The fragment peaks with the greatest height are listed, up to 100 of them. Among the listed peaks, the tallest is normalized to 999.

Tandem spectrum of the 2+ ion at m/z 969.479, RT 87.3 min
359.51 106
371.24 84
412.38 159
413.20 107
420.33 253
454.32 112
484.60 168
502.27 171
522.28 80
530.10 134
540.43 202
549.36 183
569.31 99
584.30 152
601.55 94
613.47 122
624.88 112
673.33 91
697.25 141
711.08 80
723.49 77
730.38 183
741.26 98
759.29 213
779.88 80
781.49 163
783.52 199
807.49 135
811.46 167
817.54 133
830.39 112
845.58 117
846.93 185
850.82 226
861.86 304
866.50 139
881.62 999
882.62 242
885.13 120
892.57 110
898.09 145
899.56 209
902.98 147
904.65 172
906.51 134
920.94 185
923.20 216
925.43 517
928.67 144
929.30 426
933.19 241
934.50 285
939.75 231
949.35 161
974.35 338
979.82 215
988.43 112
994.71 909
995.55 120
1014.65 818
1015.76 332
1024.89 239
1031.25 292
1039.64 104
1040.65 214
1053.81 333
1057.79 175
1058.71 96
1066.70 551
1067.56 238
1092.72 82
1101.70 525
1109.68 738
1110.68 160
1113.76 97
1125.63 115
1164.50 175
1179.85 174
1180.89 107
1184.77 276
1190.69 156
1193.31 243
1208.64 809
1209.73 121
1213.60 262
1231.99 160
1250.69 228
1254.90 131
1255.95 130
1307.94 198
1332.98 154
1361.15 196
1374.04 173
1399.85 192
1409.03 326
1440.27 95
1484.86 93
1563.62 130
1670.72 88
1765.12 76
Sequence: VEEGDTVVDLGTGSGYALR
Confidence: 99%
Mods: none
Molecular formula: C82H132N22O32
Calculated mass: 1936.9378 Da
Backbone bonds with an ion: 8 of 18
Neutral mass: 1936.943 Da
Peak assignments: 359.51 is y(3) | 723.49 is y(7) | 881.62 is y(9) | 994.71 is y(10) | 1109.68 is y(11) | 1208.64 is y(12) | 1307.94 is y(13) | 1409.03 is y(14) | 730.38 is b(7) | 1057.79 is b(10) | 807.49 is y(8)-NH3 | 1092.72 is y(11)-NH3 | 613.47 is b(6)-H2O | 811.46 is b(8)-H2O | 1039.64 is b(10)-H2O | 502.27 is a(5) | 882.62 is y(9) 13C | 995.55 is y(10) 13C | 1058.71 is b(10) 13C | 1110.68 is y(11) 13C | 1209.73 is y(12) 13C

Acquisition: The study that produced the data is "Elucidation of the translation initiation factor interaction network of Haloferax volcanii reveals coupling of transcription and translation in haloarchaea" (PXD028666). Sample species: Haloferax volcanii. Peptides were produced with trypsin as the protease. The spectra come from LTQ Orbitrap Velos, and fragmentation was by CID. Fragment masses are of low resolution, good to about 0.5 m/z.